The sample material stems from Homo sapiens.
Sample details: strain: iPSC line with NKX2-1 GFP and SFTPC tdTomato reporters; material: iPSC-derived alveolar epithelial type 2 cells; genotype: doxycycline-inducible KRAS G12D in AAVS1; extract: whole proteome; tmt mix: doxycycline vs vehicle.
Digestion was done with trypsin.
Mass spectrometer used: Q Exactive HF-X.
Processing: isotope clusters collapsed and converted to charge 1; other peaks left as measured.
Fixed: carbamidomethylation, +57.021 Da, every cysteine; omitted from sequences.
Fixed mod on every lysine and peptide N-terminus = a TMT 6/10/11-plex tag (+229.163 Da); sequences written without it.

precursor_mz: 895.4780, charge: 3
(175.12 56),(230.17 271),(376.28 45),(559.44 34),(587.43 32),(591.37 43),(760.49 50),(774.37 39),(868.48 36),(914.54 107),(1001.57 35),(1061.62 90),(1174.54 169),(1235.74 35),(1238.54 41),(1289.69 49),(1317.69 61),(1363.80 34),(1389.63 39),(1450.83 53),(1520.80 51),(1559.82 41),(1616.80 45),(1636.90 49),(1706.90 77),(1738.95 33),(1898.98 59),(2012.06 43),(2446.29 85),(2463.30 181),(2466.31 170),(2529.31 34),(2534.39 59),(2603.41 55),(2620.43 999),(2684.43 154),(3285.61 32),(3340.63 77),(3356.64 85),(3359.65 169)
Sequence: KM[Oxidation]EDSVGCLETAEEVKR, 0.90
Elemental formula: C104[13C]12H197N26[15N]3O38S2 | Monoisotopic mass: 2683.4129 Da | Bond coverage: 6 of 16 | Taxon: Homo sapiens | Neutral mass: 2683.412 Da
Identified fragments:
| m/z | ion |
|---|---|
| 175.12 | y1 |
| 760.49 | y4 |
| 1061.62 | y7 |
| 1520.80 | y11 |
| 1706.90 | y13 |
| 587.43 | b1 |
| 914.54 | b4-CH4SO |
| 1001.57 | b5-CH4SO |
| 1317.69 | b8-CH4SO |
| 1559.82 | b10-CH4SO |
| 559.44 | a1 |
| 2684.43 | precursor |
| 230.17 | cleaved tag |